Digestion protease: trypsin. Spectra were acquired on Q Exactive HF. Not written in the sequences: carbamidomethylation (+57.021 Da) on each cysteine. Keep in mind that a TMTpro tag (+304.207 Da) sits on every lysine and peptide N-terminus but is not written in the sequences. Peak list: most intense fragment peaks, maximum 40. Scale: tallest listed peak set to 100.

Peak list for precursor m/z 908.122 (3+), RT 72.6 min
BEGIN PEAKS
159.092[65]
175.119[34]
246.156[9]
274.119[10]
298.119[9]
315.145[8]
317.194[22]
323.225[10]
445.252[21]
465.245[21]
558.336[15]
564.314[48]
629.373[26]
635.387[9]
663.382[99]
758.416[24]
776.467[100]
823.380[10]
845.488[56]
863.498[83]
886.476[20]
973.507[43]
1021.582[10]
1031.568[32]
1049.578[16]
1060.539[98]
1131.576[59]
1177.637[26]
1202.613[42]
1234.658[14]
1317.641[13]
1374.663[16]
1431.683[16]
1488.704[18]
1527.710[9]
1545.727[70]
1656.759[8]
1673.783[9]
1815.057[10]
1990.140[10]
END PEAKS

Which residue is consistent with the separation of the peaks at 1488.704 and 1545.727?
The gap amounts to 57.023; the matching residue is glycine (G) at residue mass 57.021.

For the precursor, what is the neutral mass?
M = (m/z − 1.00728) × 3 = 2721.344 Da.

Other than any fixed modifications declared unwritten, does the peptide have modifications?
No, there is none to report.

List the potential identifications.
CVVLSWQGGGGDAASSQEALQAAR
Confidence: 0.99

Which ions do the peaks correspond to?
{"imm(W)": 159.092, "y1": 175.119, "y2": 246.156, "internal-SW": 274.119, "internal-WQ": 315.145, "y3": 317.194, "y4": 445.252, "b1": 465.245, "y5": 558.336, "b2": 564.314, "y6": 629.373, "a3": 635.387, "b3": 663.382, "y7": 758.416, "b4": 776.467, "b5-H2O": 845.488, "b5": 863.498, "y8": 886.476, "y9": 973.507, "a6": 1021.582, "b6-H2O": 1031.568, "b6": 1049.578, "y10": 1060.539, "y11": 1131.576, "b7": 1177.637, "y12": 1202.613, "b8": 1234.658, "y13": 1317.641, "y14": 1374.663, "y15": 1431.683, "y16": 1488.704, "y17-H2O": 1527.710, "y17": 1545.727, "y18-NH3": 1656.759, "y18": 1673.783}